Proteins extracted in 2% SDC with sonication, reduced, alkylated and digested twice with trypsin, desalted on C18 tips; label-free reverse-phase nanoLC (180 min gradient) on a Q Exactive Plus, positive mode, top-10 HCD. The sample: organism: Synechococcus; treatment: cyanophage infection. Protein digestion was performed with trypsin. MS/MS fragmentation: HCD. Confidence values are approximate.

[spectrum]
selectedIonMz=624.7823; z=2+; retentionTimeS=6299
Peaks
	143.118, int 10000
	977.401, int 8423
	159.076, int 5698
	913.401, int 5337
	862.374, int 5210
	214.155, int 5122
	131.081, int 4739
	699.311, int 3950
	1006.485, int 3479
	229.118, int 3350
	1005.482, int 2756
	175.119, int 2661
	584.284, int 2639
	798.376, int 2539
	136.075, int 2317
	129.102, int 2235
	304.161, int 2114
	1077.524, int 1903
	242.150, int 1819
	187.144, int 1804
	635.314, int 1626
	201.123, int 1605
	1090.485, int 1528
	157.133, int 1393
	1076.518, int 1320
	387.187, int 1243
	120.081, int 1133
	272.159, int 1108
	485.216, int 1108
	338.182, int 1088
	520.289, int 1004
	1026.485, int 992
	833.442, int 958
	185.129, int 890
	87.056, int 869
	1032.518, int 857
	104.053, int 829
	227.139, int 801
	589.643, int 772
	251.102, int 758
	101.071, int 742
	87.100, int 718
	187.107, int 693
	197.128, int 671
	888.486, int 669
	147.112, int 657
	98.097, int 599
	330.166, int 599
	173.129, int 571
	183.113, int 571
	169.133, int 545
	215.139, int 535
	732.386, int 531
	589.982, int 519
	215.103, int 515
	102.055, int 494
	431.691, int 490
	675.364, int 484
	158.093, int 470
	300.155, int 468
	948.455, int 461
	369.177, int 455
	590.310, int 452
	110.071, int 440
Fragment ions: 175.119 = y1 +R | 338.182 = y2 +Y | 485.216 = y3 +M(+15.99) | 584.284 = y4 +V | 699.311 = y5 +D | 862.374 = y6 +Y | 431.691 = y6(2+) | 977.401 = y7 +D | 1090.485 = y8 +I | 159.076 = b2 +SA | 272.159 = b3 +I | 387.187 = b4 +D | 158.093 = y1-NH3 | 520.289 = y4-CH4SO | 635.314 = y5-CH4SO | 798.376 = y6-CH4SO | 913.401 = y7-CH4SO | 1026.485 = y8-CH4SO | 369.177 = b4-H2O | 131.081 = a2 | 300.155 = int. AID | 104.053 = immonium M | 136.075 = immonium Y
Possible identities: {"SAIDYDVM(+15.99)YR": "99%"}
Modifications: oxidation on M8
Intensity explained: 49%
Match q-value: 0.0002
Measured neutral mass: 1247.550 Da